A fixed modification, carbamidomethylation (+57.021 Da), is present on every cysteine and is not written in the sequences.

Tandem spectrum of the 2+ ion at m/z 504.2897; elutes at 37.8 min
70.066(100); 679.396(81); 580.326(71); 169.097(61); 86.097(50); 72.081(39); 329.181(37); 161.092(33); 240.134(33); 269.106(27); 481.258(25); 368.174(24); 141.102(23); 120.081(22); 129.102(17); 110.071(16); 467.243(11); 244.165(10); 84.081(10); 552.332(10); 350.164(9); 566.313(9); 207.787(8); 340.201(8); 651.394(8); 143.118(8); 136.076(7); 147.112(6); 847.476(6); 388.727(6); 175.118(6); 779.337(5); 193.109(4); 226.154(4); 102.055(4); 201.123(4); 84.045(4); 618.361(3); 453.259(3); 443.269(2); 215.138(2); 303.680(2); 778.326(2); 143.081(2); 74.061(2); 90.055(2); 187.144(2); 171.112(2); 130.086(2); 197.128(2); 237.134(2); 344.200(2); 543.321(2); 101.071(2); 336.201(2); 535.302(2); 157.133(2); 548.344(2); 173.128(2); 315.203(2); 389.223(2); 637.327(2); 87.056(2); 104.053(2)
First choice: HMVIVVPAAA
Confidence in the match: secure, 99%
Molecular formula: C46H78N12O11S; Intensity explained: 77%; Bond coverage: 8 of 9; Protein match: Large ribosomal subunit protein bL27 (rpmA, A0A106K454); Location: 78-87; Observed mass: 1006.565 Da; Stretches of unproven order: H1-M2
Peaks accounted for:
70.066(100) "Imm-P"; 679.396(81) "b6"; 580.326(71) "b5"; 169.097(61) "internal PA"; 86.097(50) "Imm-L/I"; 72.081(39) "Imm-V"; 329.181(37) "y4"; 161.092(33) "y2"; 240.134(33) "internal PAA"; 269.106(27) "b2"; 481.258(25) "b4"; 368.174(24) "b3"; 141.102(23) "internal PA-CO"; 120.081(22) "?"; 129.102(17) "?"; 110.071(16) "Imm-H"; 467.243(11) "?"; 244.165(10) "?"; 84.081(10) "?"; 552.332(10) "a5"; 350.164(9) "b3-H2O"; 566.313(9) "?"; 207.787(8) "?"; 340.201(8) "b6 2+"; 651.394(8) "?"; 143.118(8) "?"; 136.076(7) "?"; 147.112(6) "?"; 847.476(6) "?"; 388.727(6) "b7 2+"; 175.118(6) "?"; 779.337(5) "?"; 193.109(4) "?"; 226.154(4) "?"; 102.055(4) "?"; 201.123(4) "?"; 84.045(4) "?"; 618.361(3) "?"; 453.259(3) "?"; 443.269(2) "internal MVIV"; 215.138(2) "?"; 303.680(2) "?"; 778.326(2) "?"; 143.081(2) "y2-H2O"; 74.061(2) "?"; 90.055(2) "y1"; 187.144(2) "?"; 171.112(2) "?"; 130.086(2) "?"; 197.128(2) "internal VP"; 237.134(2) "?"; 344.200(2) "internal MVI"; 543.321(2) "?"; 101.071(2) "?"; 336.201(2) "?"; 535.302(2) "?"; 157.133(2) "?"; 548.344(2) "?"; 173.128(2) "?"; 315.203(2) "?"; 389.223(2) "?"; 637.327(2) "?"; 87.056(2) "?"; 104.053(2) "Imm-M"

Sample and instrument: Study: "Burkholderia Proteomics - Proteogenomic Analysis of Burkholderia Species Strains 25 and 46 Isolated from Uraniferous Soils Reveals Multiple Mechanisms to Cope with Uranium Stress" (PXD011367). The sample was taken from Burkholderia sp. H5.7(2011). The sample: strain: SRS-46; genome: SAMN08567954; material: cells; treatment: uranyl nitrate; dose: 1000 µM uranium; time: 1 day; medium: 4 M medium with 0.04% yeast extract. The peptides result from digestion with trypsin. Measurements were performed with Q Exactive as the instrument.